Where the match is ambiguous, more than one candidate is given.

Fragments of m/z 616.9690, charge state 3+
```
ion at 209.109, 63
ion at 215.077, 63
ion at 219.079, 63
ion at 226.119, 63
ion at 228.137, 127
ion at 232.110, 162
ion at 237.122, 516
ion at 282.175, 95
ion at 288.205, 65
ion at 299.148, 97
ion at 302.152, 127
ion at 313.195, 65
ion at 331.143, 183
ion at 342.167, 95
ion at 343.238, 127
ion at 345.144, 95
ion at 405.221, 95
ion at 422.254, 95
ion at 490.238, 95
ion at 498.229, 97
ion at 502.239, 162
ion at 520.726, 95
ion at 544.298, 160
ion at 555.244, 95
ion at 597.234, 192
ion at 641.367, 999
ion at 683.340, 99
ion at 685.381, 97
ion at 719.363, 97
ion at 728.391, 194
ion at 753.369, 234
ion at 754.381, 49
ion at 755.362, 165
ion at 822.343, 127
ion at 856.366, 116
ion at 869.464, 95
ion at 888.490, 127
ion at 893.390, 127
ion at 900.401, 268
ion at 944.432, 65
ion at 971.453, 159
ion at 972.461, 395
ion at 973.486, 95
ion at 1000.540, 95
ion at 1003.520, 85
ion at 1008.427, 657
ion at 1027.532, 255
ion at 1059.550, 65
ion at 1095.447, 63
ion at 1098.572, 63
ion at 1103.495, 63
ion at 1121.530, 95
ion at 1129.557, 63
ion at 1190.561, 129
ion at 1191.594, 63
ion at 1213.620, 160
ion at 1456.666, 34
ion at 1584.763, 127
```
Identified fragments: y3 343.238 | y7 641.367 | y8 728.391 | y11 1027.532 | y12 1213.620 | y14++ 719.363 | y15 1584.763 | b6 822.343 | b7 893.390 | b8 1008.427 | b9-H2O 1103.495 | a2 237.122
ID: TYFSHWADLSPGSGPVK (high, 99%)
Mods: none
Theoretical neutral mass: 1847.8842 Da
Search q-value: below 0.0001
Neutral mass: 1847.885 Da
Order not fixed by the main ion series: T1-Y2, S4-H5, P11-G14, P15-K17

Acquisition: Source organism: Oncorhynchus mykiss. Recorded for this sample: material: posterior intestinal mucosa; treatment: mock exposure (sterile tryptic soya broth); time: 3 days post exposure; extract: FASP tryptic digest. The proteins had been digested by trypsin. MS/MS acquired on TripleTOF 5600.